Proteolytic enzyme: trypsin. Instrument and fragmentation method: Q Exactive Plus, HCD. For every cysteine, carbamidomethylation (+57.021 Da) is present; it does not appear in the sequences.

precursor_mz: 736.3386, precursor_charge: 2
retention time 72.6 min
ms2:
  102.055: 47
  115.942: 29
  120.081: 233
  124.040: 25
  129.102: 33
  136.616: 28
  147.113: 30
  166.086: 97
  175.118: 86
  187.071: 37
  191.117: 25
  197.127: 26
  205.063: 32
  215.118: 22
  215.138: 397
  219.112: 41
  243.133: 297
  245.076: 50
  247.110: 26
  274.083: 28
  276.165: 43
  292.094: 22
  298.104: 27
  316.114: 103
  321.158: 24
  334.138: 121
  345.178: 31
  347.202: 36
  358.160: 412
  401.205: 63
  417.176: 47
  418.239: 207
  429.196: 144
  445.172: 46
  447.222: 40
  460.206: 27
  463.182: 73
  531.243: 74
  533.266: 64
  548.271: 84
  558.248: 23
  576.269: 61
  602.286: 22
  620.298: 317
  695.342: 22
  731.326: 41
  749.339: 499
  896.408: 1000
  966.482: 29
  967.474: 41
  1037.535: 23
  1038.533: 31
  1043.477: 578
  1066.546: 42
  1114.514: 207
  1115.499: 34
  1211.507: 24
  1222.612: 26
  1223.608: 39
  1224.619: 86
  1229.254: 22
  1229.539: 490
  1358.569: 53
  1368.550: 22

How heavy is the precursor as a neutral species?
That works out to 1470.663 Da: (m/z − 1.00728) × 2.

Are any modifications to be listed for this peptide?
No, none to report.

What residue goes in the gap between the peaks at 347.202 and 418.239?
gap=71.037; residue=alanine (A); residue mass=71.037

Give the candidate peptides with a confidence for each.
LEDAFFESDAATR
Estimated confidence: high, 99%

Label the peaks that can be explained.
896.408 → y8
1043.477 → y9
749.339 → y7
1229.539 → y11
358.160 → b3
215.138 → a2
620.298 → y6
243.133 → b2
120.081 → Imm-F
1114.514 → y10
418.239 → y4
429.196 → b4
334.138 → int(DAF)
316.114 → int(EDA)
175.118 → y1
548.271 → a5
463.182 → int(EDAF)
533.266 → y5
401.205 → a4
576.269 → b5
1358.569 → y12
245.076 → int(ED)
102.055 → Imm-E
276.165 → y2
731.326 → y7-H2O
219.112 → int(AF)
187.071 → int(DA)
347.202 → y3
298.104 → int(EDA-H2O)
191.117 → int(AF-CO)
558.248 → b5-H2O
602.286 → y6-H2O

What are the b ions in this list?
b2, b3, b4 and b5.

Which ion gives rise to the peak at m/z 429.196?
m/z: 429.196 | Ion: b4 | Description: the first 4 residues (LEDA), charge 1+

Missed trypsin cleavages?
None.